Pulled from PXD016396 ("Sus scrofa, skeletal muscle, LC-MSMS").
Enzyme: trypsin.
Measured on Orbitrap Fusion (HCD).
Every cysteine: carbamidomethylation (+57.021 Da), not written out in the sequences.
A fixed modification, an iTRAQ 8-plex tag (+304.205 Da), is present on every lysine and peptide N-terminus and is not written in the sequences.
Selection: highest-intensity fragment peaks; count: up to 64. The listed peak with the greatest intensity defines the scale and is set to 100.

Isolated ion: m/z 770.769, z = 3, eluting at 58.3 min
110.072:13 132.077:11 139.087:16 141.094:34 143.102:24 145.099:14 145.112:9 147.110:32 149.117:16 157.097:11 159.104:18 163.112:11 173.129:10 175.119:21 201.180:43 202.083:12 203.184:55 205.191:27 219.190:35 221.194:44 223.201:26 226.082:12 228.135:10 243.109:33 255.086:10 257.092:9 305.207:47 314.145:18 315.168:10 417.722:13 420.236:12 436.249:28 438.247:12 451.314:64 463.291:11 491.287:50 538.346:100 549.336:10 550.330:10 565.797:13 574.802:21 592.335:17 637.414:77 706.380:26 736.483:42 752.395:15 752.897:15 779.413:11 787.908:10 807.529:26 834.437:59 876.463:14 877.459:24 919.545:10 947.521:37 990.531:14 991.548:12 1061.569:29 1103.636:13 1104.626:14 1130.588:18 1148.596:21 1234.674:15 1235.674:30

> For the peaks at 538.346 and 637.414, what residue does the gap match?
The distance between the peaks is 99.068, which fits the residue mass of valine (V), 99.068.

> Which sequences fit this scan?
WTNQLNSLNQAVVSK
Confidence in the match: 99%

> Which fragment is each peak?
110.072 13 ?
132.077 11 ?
139.087 16 ?
141.094 34 ?
143.102 24 ?
145.099 14 ?
145.112 9 ?
147.110 32 ?
149.117 16 ?
157.097 11 ?
159.104 18 ?
163.112 11 ?
173.129 10 ?
175.119 21 ?
201.180 43 ?
202.083 12 ?
203.184 55 ?
205.191 27 ?
219.190 35 ?
221.194 44 ?
223.201 26 ?
226.082 12 ?
228.135 10 ?
243.109 33 ?
255.086 10 ?
257.092 9 ?
305.207 47 ?
314.145 18 internal NQA
315.168 10 ?
417.722 13 ?
420.236 12 ?
436.249 28 ?
438.247 12 ?
451.314 64 y1
463.291 11 a1
491.287 50 b1
538.346 100 y2
549.336 10 ?
550.330 10 ?
565.797 13 ?
574.802 21 ?
592.335 17 b2
637.414 77 y3
706.380 26 b3
736.483 42 y4
752.395 15 ?
752.897 15 ?
779.413 11 ?
787.908 10 ?
807.529 26 y5
834.437 59 b4
876.463 14 ?
877.459 24 ?
919.545 10 ?
947.521 37 b5
990.531 14 ?
991.548 12 ?
1061.569 29 b6
1103.636 13 ?
1104.626 14 ?
1130.588 18 b7-H2O
1148.596 21 b7
1234.674 15 ?
1235.674 30 ?

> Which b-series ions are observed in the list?
b1, b2, b3, b4, b5, b6 and b7.